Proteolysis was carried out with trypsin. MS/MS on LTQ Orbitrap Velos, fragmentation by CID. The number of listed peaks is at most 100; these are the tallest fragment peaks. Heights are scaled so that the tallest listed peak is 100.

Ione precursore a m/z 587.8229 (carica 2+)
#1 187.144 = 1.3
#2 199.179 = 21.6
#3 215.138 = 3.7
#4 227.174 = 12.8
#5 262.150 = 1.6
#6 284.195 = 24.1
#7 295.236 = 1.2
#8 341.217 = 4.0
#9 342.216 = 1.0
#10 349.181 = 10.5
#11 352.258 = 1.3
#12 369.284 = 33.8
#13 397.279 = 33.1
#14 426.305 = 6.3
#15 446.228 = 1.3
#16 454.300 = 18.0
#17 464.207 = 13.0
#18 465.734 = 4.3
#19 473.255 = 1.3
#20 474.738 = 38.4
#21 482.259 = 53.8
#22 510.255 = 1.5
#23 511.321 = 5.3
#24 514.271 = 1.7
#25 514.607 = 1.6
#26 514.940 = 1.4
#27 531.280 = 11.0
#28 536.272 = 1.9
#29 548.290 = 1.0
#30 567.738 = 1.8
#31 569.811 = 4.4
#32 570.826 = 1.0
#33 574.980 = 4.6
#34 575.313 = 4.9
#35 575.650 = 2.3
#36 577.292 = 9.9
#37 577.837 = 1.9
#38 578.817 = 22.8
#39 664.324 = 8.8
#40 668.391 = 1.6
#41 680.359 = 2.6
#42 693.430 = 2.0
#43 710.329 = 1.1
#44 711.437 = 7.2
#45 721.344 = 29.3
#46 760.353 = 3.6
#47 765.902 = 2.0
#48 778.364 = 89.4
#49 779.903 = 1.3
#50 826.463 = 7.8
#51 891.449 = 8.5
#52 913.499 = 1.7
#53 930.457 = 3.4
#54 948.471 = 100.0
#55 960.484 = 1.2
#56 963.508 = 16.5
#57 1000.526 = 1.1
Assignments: 262.150 -> y2; 349.181 -> y3; 464.207 -> y4; 577.292 -> y5; 664.324 -> y6; 721.344 -> y7; 778.364 -> y8; 891.449 -> y9; 446.228 -> y9^2; 948.471 -> y10; 474.738 -> y10^2; 531.280 -> y11^2; 227.174 -> b2; 284.195 -> b3; 397.279 -> b4; 454.300 -> b5; 511.321 -> b6; 711.437 -> b8; 826.463 -> b9; 913.499 -> b10; 1000.526 -> b11; 760.353 -> y8-H2O; 930.457 -> y10-H2O; 465.734 -> y10-H2O^2; 693.430 -> b8-H2O; 199.179 -> a2; 369.284 -> a4; 426.305 -> a5; 578.817 -> prec-H2O^2; 341.217 -> int IGLG
Proposed sequence: IIGLGGSLDSSR (99%)
Modifications: none
Formula: C49H87N15O18
Share of listed intensity explained: 82%
Cleavages seen: 11 of 11
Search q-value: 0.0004
Neutral mass: 1173.631 Da
Order taken from the database: none